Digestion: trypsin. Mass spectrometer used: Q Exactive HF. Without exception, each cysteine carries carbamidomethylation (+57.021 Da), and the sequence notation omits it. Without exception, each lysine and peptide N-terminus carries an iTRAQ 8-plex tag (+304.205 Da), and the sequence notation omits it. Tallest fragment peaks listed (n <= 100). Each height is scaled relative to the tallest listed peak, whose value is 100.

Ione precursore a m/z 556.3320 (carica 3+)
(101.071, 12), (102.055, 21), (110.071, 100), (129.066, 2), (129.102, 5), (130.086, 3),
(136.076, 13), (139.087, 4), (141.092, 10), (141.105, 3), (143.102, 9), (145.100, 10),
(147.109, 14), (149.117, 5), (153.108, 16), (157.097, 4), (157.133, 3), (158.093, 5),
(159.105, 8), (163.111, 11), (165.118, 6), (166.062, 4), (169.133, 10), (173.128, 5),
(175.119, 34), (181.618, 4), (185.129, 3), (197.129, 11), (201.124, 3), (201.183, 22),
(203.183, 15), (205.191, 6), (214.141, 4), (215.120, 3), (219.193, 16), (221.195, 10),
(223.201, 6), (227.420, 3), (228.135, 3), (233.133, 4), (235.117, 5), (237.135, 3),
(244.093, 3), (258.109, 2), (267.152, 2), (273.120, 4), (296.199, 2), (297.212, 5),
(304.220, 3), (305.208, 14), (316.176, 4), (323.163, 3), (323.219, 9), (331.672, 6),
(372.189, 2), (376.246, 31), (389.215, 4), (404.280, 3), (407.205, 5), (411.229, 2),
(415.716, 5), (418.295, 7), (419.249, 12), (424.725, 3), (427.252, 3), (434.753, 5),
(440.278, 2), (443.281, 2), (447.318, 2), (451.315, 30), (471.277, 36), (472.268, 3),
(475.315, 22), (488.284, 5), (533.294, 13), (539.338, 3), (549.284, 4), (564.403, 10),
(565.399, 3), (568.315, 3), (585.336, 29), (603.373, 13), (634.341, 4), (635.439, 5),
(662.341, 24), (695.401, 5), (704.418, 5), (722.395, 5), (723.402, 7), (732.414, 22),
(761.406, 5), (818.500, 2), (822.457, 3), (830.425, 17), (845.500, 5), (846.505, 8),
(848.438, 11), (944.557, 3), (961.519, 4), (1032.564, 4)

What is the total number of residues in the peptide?
It contains 10 residues.

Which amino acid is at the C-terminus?
Lysine, symbol K.

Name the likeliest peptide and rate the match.
NNEVSLAALK, confident, 99%

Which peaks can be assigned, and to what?
| m/z | ion |
|---|---|
| 451.315 | y1 |
| 564.403 | y2 |
| 635.439 | y3 |
| 419.249 | b1 |
| 533.294 | b2 |
| 662.341 | b3 |
| 761.406 | b4 |
| 848.438 | b5 |
| 961.519 | b6 |
| 1032.564 | b7 |
| 830.425 | b5-H2O |
| 634.341 | a3 |
| 102.055 | immonium E |
Further peaks fit a co-eluting peptide: AVQELVHPVVDR (3+), giving y1 175.119, y3 389.215, b2 475.315, y4 488.284, y5 585.336, b3 603.373, y6 722.395, b4 732.414, b5 845.500